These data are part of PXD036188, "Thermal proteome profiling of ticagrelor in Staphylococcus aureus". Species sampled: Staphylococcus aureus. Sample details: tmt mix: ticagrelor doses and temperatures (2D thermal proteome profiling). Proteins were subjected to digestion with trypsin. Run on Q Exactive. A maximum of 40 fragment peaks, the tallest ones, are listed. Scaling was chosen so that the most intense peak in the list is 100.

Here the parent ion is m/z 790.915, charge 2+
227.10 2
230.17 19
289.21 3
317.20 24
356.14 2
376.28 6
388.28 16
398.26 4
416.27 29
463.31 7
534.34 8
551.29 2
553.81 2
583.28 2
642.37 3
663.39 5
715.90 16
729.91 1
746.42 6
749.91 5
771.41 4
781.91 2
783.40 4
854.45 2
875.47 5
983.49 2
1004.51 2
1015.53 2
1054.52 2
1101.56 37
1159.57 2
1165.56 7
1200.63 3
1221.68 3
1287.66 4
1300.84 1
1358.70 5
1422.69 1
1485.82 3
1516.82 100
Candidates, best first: {"(+229.16)-SVPEEM(+15.99)EASK(+229.16)": "99%"}
Modified residues: a TMT 6/10/11-plex tag on the N-terminus, oxidation on M6 and a TMT 6/10/11-plex tag on K10; Monoisotopic mass: 1579.8169 Da; Intensity explained: 57%; Residues whose order the peaks leave open: P3-E4
Peaks accounted for: y8-CH4SO = 1101.56 | b2 = 416.27 | b1 = 317.20 | whole tag = 230.17 | a2 = 388.28 | y3 = 534.34 | y8 = 1165.56 | y2 = 463.31 | y1 = 376.28 | y5-CH4SO = 746.42 | y4 = 663.39 | y6-CH4SO = 875.47 | b5 = 771.41 | b2-H2O = 398.26 | a1 = 289.21 | b4 = 642.37 | y9-CH4SO = 1200.63 | parent-H2O^2 = 781.91 | b7-CH4SO = 983.49 | b8-CH4SO = 1054.52 | y7-CH4SO = 1004.51 | y8^2 = 583.28 | y8-CH4SO^2 = 551.29 | internal PEE = 356.14 | b6-CH4SO = 854.45